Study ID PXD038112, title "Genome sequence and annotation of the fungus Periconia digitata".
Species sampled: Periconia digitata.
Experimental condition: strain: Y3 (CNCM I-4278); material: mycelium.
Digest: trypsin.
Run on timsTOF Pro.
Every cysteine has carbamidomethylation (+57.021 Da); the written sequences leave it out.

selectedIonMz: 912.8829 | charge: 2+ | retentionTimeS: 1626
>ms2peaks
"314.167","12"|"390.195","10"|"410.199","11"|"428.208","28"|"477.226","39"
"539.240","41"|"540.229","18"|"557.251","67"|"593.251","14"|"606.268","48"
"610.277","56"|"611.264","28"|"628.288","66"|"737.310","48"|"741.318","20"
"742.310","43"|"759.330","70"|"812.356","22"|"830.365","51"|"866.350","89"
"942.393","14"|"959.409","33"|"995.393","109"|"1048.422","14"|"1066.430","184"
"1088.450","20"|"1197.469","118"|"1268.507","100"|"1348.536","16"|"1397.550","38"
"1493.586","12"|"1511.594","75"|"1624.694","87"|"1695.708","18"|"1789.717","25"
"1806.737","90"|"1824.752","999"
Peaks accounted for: 390.195 -> y3 | 477.226 -> y4 | 606.268 -> y5 | 737.310 -> y6 | 866.350 -> y7 | 995.393 -> y8 | 1066.430 -> y9 | 1197.469 -> y10 | 1268.507 -> y11 | 1397.550 -> y12 | 1511.594 -> y13 | 1695.708 -> y15 | 314.167 -> b3 | 428.208 -> b4 | 557.251 -> b5 | 628.288 -> b6 | 759.330 -> b7 | 830.365 -> b8 | 959.409 -> b9 | 1088.450 -> b10 | 1348.536 -> b12 | 1048.422 -> y9-H2O | 1493.586 -> y13-H2O | 410.199 -> b4-H2O | 539.240 -> b5-H2O | 540.229 -> b5-NH3 | 610.277 -> b6-H2O | 611.264 -> b6-NH3 | 741.318 -> b7-H2O | 742.310 -> b7-NH3 | 812.356 -> b8-H2O | 1824.752 -> p
Rank 1: EALNEAMAEEMESNEK [99%]
Mass error: -2.2 ppm; Intensity explained: 92%; Cleavages seen: 12 of 15; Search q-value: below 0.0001; Order taken from the database: A2-L3, N14-K16